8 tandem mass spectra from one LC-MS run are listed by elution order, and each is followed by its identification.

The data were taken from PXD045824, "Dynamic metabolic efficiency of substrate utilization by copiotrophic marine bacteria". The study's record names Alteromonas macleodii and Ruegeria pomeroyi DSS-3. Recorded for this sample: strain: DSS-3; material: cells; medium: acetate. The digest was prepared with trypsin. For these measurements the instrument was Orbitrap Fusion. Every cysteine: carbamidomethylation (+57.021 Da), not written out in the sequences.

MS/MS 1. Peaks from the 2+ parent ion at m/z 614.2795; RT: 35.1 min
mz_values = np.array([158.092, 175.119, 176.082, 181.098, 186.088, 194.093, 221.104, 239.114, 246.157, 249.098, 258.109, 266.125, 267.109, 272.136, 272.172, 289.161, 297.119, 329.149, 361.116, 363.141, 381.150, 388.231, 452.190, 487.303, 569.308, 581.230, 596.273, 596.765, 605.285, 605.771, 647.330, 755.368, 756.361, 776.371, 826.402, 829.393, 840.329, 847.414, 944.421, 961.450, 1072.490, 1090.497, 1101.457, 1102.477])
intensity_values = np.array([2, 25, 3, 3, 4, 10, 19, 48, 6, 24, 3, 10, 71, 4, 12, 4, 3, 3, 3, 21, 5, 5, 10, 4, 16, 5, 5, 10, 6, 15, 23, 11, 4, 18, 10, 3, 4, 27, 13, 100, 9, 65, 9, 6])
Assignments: 158.092 [y1-NH3]; 175.119 [y1]; 186.088 [int(NA)]; 239.114 [a2]; 249.098 [b2-H2O]; 267.109 [b2]; 272.136 [y2-NH3]; 289.161 [y2]; 361.116 [int(AEC)]; 363.141 [b3-H2O]; 381.150 [b3]; 388.231 [y3]; 452.190 [b4]; 487.303 [y4]; 581.230 [b5]; 605.771 [prec-NH3^2]; 647.330 [y5]; 776.371 [y6]; 829.393 [y7-H2O]; 840.329 [b7]; 847.414 [y7]; 944.421 [y8-NH3]; 961.450 [y8]; 1072.490 [y9-H2O]; 1090.497 [y9]
ID: HENAECVVNR
How sure: 99%

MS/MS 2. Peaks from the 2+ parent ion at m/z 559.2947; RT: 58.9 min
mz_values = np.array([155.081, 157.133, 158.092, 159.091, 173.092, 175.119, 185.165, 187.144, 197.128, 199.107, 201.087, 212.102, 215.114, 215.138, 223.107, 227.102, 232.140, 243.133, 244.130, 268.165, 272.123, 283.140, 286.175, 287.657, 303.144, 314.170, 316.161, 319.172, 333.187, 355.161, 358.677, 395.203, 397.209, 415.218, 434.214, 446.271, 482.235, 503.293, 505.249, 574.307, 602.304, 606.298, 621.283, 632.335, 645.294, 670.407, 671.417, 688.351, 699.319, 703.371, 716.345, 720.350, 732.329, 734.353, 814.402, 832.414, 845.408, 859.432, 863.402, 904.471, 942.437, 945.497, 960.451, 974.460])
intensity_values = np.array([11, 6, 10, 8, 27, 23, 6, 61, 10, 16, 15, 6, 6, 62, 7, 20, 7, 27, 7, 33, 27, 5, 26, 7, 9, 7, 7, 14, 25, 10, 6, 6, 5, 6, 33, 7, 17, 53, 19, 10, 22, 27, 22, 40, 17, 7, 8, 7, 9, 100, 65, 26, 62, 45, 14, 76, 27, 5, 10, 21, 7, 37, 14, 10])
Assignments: 155.081 [b2-H2O]; 158.092 [y1-NH3]; 173.092 [b2]; 175.119 [y1]; 268.165 [b3-H2O]; 286.175 [b3]; 314.170 [int(LEA)]; 316.161 [y3-NH3]; 333.187 [y3]; 397.209 [b4-H2O]; 415.218 [b4]; 446.271 [y4]; 503.293 [y5]; 632.335 [y6]; 703.371 [y7]; 814.402 [y8-H2O]; 832.414 [y8]; 945.497 [y9]
ID: ATLEAEGIGTR
How sure: 99%
Likely also present: YRNPANPEQTWSGR (3+), giving 232.140 [y2]; 319.172 [y3]; 434.214 [b3]; 505.249 [y4]; 602.304 [b5]; 606.298 [y5]; 716.345 [b6]; 734.353 [y6]; 863.402 [y7]; 942.437 [b8]; 960.451 [y8]

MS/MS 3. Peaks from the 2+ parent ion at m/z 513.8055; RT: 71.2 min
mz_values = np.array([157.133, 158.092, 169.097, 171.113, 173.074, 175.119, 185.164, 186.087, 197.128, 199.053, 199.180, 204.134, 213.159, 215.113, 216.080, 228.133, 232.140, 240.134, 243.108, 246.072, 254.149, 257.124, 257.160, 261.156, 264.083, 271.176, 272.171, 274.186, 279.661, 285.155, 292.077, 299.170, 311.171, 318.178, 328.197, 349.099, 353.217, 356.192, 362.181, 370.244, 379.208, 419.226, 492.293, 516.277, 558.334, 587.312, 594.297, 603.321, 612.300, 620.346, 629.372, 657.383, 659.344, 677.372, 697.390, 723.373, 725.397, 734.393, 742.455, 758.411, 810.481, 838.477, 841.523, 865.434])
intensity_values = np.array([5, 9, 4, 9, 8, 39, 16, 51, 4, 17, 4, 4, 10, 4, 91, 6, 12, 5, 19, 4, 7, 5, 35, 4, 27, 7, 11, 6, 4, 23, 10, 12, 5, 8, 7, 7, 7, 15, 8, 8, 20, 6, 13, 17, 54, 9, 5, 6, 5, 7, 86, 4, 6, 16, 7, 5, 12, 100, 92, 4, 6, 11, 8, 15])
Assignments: 158.092 [a3]; 175.119 [y1]; 186.087 [b3]; 228.133 [int(GAV)]; 243.108 [int(AGN)]; 257.160 [y2-NH3]; 274.186 [y2]; 285.155 [b4]; 356.192 [int(LAGN)]; 370.244 [y3-NH3]; 558.334 [y5]; 629.372 [y6]; 742.455 [y7]; 841.523 [y8]
ID: GGAVLAGNLVR
How sure: 99%
Likely also present: CMGGQIFGR (2+), giving 232.140 [y2]; 292.077 [b2]; 349.099 [b3]; 379.208 [y3]; 492.293 [y4]; 620.346 [y5]; 677.372 [y6]; 734.393 [y7]; 865.434 [y8]

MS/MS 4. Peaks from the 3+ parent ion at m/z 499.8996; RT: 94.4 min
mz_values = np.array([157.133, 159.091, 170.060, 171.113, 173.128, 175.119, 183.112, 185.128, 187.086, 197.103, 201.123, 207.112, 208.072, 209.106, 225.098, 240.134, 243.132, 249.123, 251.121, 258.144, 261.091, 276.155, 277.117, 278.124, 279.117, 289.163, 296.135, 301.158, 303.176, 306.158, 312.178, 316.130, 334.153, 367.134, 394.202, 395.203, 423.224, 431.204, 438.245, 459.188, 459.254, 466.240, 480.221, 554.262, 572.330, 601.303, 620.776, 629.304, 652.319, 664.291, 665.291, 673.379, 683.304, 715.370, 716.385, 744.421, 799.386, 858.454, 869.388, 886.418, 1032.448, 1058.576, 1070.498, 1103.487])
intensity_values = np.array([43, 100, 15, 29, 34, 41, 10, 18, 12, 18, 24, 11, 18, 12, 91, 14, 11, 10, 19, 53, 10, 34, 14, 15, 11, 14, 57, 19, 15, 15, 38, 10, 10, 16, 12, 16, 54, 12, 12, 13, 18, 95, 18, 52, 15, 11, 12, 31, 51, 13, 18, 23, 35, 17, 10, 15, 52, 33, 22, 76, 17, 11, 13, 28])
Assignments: 159.091 [imm. W]; 171.113 [b2]; 240.134 [b3-H2O]; 258.144 [b3]; 276.155 [y2]; 278.124 [int(SHA-H2O)]; 296.135 [int(SHA)]; 395.203 [b4]; 423.224 [y3]; 438.245 [a5]; 466.240 [b5]; 554.262 [y4]; 620.776 [y9^2]; 629.304 [b6]; 664.291 [y10^2]; 665.291 [y5-H2O]; 683.304 [y5]; 869.388 [y6]; 1032.448 [y7]; 1103.487 [y8]
ID: AVSHAYWEMFEK
How sure: 99%

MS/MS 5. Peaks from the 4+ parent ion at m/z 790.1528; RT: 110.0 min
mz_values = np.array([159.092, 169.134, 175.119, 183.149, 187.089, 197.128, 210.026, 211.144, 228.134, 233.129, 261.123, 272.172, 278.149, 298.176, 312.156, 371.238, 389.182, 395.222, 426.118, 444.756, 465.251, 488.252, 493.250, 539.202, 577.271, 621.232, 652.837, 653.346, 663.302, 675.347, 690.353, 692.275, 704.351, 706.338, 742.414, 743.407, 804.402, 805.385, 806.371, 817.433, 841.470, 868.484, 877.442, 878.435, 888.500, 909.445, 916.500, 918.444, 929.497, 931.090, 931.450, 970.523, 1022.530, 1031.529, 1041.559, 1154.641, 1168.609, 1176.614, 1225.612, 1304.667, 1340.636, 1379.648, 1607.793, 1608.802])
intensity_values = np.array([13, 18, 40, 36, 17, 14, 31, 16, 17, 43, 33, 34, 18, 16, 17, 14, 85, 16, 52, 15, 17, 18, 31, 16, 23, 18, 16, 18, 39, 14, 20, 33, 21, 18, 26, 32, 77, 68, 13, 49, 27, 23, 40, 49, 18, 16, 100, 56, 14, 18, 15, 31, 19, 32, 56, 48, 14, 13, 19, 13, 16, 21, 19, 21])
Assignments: 175.119 [y1]; 389.182 [int(PYQ)]; 488.252 [int(VPYQ)]; 493.250 [b5]; 577.271 [int(PVADGH)]; 621.232 [y5]; 652.837 [b12^2]; 692.275 [y6]; 704.351 [b7]; 706.338 [y13^2]; 804.402 [y15^2]; 817.433 [b8]; 888.500 [a9]; 916.500 [b9]; 918.444 [y8]; 1031.529 [y9]; 1176.614 [b11]; 1225.612 [y11]; 1304.667 [b12]; 1340.636 [y12]; 1607.793 [y15]; 1608.802 [y15 iso1]
ID: LGNAHPNIVPYQVFPVADGHIIIACGNDR
How sure: 99%

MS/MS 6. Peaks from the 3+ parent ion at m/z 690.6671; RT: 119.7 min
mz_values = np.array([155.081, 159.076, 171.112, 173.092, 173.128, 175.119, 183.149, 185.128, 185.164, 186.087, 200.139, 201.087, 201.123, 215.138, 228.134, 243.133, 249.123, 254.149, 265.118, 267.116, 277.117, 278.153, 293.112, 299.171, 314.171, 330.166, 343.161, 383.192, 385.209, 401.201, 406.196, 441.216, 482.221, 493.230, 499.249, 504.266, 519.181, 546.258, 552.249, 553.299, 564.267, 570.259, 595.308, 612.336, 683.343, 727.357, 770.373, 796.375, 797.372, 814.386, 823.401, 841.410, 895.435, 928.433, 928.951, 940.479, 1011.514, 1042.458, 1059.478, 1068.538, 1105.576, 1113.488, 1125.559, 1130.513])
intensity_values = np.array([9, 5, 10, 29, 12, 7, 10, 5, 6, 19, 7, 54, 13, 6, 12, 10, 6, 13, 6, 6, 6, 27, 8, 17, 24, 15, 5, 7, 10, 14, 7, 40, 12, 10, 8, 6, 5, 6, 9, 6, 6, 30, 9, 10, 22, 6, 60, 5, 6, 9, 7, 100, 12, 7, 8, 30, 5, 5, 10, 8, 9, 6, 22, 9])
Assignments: 159.076 [int(AS)]; 171.112 [int(AV)]; 173.092 [a2]; 173.128 [int(SI-CO)]; 185.128 [int(LA)]; 186.087 [int(AN)]; 200.139 [int(NL-CO)]; 201.087 [b2]; 201.123 [int(SI)]; 215.138 [int(EL-CO)]; 228.134 [int(NL)]; 243.133 [int(EL)]; 265.118 [int(EY-CO)]; 277.117 [y4-NH3^2]; 278.153 [y2]; 293.112 [int(EY)]; 299.171 [int(LAN)]; 314.171 [b3]; 330.166 [int(SIE)]; 343.161 [int(NLD)]; 385.209 [b4]; 401.201 [int(ASIE)]; 406.196 [int(IEY)]; 441.216 [y3]; 482.221 [b5-NH3]; 493.230 [int(SIEY)]; 499.249 [b5]; 552.249 [y4-H2O]; 570.259 [y4]; 595.308 [b6-NH3]; 612.336 [b6]; 683.343 [y5]; 727.357 [b7]; 770.373 [y6]; 796.375 [b8-H2O]; 797.372 [b8-NH3]; 814.386 [b8]; 823.401 [y7-H2O]; 841.410 [y7]; 940.479 [y8]; 1011.514 [y9]; 1042.458 [b11-NH3]; 1059.478 [b11]; 1068.538 [y10]; 1113.488 [b12-NH3]; 1125.559 [y11]; 1130.513 [b12]
ID: AELANLDSMGGAVASIEYMK
How sure: 99%

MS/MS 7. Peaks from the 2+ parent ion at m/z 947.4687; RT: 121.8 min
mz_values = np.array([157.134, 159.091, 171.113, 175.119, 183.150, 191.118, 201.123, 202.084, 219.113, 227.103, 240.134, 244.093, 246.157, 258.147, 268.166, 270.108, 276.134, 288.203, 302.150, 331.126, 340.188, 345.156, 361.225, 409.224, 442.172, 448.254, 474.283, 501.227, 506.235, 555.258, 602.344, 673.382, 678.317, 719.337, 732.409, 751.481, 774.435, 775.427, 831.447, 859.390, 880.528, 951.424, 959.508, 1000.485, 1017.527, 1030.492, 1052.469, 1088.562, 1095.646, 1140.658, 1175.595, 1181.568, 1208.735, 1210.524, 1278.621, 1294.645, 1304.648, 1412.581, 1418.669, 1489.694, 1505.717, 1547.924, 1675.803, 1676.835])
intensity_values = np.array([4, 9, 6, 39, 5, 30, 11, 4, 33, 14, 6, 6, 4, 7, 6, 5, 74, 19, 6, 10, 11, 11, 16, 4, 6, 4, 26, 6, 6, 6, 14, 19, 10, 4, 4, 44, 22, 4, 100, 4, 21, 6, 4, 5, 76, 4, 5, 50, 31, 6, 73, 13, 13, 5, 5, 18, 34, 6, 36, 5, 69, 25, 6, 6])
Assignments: 159.091 [imm. W]; 171.113 [int(GL)]; 175.119 [y1]; 191.118 [a2]; 201.123 [int(LS)]; 202.084 [int(SN)]; 219.113 [b2]; 240.134 [int(GLS-H2O)]; 244.093 [int(NE)]; 258.147 [int(GLS)]; 276.134 [b3]; 288.203 [y2]; 331.126 [int(SNE)]; 345.156 [int(SAW)]; 474.283 [y3]; 602.344 [y4]; 673.382 [y5]; 719.337 [b7]; 831.447 [y7]; 859.390 [b9-H2O]; 1017.527 [y8]; 1088.562 [y9]; 1175.595 [y10]; 1304.648 [y11]; 1418.669 [y12]; 1505.717 [y13]; 1675.803 [y15]
ID: AFGLSNESAWGTAQWLR
How sure: 99%
Likely also present: ATFENPGDHVLLPEIISKEPLGPLVR (3+), giving 751.481 [y7]; 880.528 [y8]; 1095.646 [y10]; 1208.735 [y11]; 1294.645 [b12]; 1547.924 [y14]

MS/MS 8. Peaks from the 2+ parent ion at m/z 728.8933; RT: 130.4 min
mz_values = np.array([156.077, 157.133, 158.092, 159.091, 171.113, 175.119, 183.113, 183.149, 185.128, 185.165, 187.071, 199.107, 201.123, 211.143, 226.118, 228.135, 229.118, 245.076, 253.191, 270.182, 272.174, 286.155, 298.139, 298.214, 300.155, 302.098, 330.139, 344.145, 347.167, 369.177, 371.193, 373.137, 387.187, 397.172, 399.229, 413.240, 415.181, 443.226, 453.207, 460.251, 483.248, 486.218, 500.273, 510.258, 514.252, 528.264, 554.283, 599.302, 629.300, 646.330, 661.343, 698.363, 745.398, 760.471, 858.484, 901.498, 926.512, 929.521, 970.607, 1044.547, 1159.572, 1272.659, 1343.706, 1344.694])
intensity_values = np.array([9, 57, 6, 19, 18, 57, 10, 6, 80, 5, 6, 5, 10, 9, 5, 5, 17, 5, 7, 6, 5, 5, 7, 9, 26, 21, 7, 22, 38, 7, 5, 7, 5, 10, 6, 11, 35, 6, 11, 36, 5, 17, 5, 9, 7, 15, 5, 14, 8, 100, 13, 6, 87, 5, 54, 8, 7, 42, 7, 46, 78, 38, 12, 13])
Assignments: 157.133 [a2]; 158.092 [y1-NH3]; 159.091 [imm. W]; 171.113 [int(IG)]; 175.119 [y1]; 185.128 [b2]; 187.071 [int(DA)]; 201.123 [int(LD-CO)]; 229.118 [int(LD)]; 286.155 [int(VW)]; 298.214 [b3]; 300.155 [int(ALD)]; 302.098 [int(DDA)]; 330.139 [y3-NH3]; 344.145 [int(LDD)]; 347.167 [y3]; 413.240 [b4]; 415.181 [int(ALDD)]; 443.226 [y4-NH3]; 460.251 [y4]; 500.273 [a5]; 510.258 [b5-H2O]; 528.264 [b5]; 599.302 [b6]; 629.300 [y5-NH3]; 646.330 [y5]; 745.398 [y6]; 858.484 [y7]; 929.521 [y8]; 1044.547 [y9]; 1159.572 [y10]; 1272.659 [y11]; 1343.706 [y12]
ID: LALDDALVWIGDR
How sure: 99%